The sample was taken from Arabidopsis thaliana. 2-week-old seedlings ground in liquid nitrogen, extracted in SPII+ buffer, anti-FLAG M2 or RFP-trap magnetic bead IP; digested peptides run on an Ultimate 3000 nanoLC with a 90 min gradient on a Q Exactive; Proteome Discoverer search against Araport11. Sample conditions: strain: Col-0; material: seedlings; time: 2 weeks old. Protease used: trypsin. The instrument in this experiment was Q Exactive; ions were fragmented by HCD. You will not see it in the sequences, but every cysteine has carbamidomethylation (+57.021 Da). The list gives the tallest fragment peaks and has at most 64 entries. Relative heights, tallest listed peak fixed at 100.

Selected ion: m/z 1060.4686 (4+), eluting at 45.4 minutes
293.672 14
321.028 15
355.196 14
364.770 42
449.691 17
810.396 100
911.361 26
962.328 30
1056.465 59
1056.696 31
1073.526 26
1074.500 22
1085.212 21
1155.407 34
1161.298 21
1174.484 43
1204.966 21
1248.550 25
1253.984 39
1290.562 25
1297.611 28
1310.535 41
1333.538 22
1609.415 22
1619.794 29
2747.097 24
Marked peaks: 1073.53 y11, 1297.61 y13, 1619.79 y16, 810.40 y16++, 962.33 b8, 1174.48 b10, 1253.98 b21++, 1310.54 b22++, 355.20 y3-NH3
Best candidate: DRGCDENDIVYCVDDDDDHVVIPPQSHSEASNAAAQPK (weak)
Observed mass: 4237.845 Da